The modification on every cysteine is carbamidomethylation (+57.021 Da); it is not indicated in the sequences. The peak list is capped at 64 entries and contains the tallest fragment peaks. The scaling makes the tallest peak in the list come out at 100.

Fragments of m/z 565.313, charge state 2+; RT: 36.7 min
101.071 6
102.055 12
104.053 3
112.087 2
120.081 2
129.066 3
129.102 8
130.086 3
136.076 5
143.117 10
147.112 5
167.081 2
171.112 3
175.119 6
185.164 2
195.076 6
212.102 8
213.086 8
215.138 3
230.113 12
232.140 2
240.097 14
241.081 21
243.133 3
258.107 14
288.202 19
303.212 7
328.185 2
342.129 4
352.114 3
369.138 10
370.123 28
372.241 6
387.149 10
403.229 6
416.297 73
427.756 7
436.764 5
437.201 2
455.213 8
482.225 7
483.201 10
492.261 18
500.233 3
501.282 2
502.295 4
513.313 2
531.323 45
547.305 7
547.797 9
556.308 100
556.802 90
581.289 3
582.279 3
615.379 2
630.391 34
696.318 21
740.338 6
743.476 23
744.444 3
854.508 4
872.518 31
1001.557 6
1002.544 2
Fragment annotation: 147.11 (y1 +K); 303.21 (y2 +R); 416.30 (y3 +I); 531.32 (y4 +D); 630.39 (y5 +V); 743.48 (y6 +L); 372.24 (y6++); 872.52 (y7 +E); 436.76 (y7++); 1001.56 (y8 +E); 501.28 (y8++); 258.11 (b2 +QE); 387.15 (b3 +E); 500.23 (b4 +L); 492.26 (b8++); 129.10 (y1-H2O); 130.09 (y1-NH3); 513.31 (y4-H2O); 854.51 (y7-H2O); 427.76 (y7-H2O++); 240.10 (b2-H2O); 241.08 (b2-NH3); 369.14 (b3-H2O); 370.12 (b3-NH3); 482.23 (b4-H2O); 581.29 (b5-H2O); 582.28 (b5-NH3); 696.32 (b6-H2O); 101.07 (a1); 230.11 (a2); 556.31 (precursor-H2O++); 556.80 (precursor-NH3++); 215.14 (internal EL-CO); 243.13 (internal EL); 328.19 (internal LVD); 102.06 (imm(E)); 112.09 (imm(R-NH3))
Peptide: QEELVDIRK (prob. 0.99)
Modifications: none
Intensity explained: 82%
Bond coverage: 8 of 8
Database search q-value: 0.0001
From protein: Large ribosomal subunit protein uL29c (AXG93_4485s1200, A0A176WH53)
Organism: Marchantia polymorpha
Neutral mass: 1128.611 Da
Order not fixed by the main ion series: none

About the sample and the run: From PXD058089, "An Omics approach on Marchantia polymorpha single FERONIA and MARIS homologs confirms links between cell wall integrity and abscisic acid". Source organism: Marchantia polymorpha. Proteins were cut into peptides with trypsin. The instrument in this experiment was Q Exactive Plus; ions were fragmented by HCD.